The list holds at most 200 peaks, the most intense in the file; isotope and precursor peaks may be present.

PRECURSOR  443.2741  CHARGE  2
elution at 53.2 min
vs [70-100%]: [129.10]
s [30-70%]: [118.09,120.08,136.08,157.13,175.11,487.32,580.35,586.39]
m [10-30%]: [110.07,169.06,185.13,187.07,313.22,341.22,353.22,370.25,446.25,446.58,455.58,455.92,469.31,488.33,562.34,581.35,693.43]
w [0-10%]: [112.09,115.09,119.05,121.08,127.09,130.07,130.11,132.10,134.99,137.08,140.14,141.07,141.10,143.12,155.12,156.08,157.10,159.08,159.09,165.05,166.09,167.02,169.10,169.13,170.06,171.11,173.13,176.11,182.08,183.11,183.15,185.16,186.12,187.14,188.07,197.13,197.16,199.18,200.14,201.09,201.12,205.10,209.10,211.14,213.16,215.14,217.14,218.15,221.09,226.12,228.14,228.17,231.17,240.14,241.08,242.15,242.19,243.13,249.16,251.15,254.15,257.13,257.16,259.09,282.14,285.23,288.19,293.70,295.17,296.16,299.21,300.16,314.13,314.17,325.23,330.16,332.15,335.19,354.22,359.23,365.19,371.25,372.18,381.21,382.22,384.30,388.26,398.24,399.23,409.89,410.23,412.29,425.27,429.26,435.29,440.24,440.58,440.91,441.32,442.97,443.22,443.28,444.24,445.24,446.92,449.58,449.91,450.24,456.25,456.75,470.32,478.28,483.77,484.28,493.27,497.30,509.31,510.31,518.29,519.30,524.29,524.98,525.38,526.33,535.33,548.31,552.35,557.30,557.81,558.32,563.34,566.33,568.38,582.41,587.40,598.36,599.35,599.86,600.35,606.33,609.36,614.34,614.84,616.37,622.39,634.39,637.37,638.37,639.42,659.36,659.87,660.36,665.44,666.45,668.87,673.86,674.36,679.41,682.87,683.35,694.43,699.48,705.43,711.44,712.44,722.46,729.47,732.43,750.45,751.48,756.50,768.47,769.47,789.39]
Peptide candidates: {"EGLVKALGV": 0.99}
Mods: none; Intensity explained: 36%; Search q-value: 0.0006; Residues whose order the peaks leave open: none
Matched peaks:
m/z 118.09: y1
m/z 175.11: y2
m/z 288.19: y3
m/z 359.23: y4
m/z 487.32: y5
m/z 586.39: y6
m/z 293.70: y6 2+
m/z 699.48: y7
m/z 756.50: y8
m/z 187.07: b2
m/z 300.16: b3
m/z 399.23: b4
m/z 598.36: b6
m/z 711.44: b7
m/z 768.47: b8
m/z 157.10: y2-H2O
m/z 341.22: y4-H2O
m/z 370.25: y8-NH3 2+
m/z 169.06: b2-H2O
m/z 282.14: b3-H2O
m/z 381.21: b4-H2O
m/z 509.31: b5-H2O
m/z 580.35: b6-H2O
m/z 693.43: b7-H2O
m/z 750.45: b8-H2O
m/z 159.08: a2
m/z 242.15: ALG internal
m/z 299.21: VKA internal
m/z 313.22: KAL internal
m/z 412.29: LVKA internal
m/z 176.11: y2 M+1
m/z 382.22: b4-H2O M+1
m/z 488.33: y5 M+1
m/z 510.31: b5-H2O M+1
m/z 581.35: b6-H2O M+1
m/z 587.40: y6 M+1
m/z 694.43: b7-H2O M+1
m/z 712.44: b7 M+1
m/z 769.47: b8 M+1

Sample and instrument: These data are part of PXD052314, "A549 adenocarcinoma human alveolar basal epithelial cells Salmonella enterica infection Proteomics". Organisms in this study: Escherichia coli and Homo sapiens. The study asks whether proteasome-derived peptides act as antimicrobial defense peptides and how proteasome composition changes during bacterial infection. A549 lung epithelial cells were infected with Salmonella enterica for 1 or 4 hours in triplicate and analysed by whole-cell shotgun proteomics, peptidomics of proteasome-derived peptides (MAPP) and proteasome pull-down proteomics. Sample details: strain: A549; material: cells. Which protease was used? None; the peptides were measured undigested. Setup: Orbitrap Exploris 480, HCD.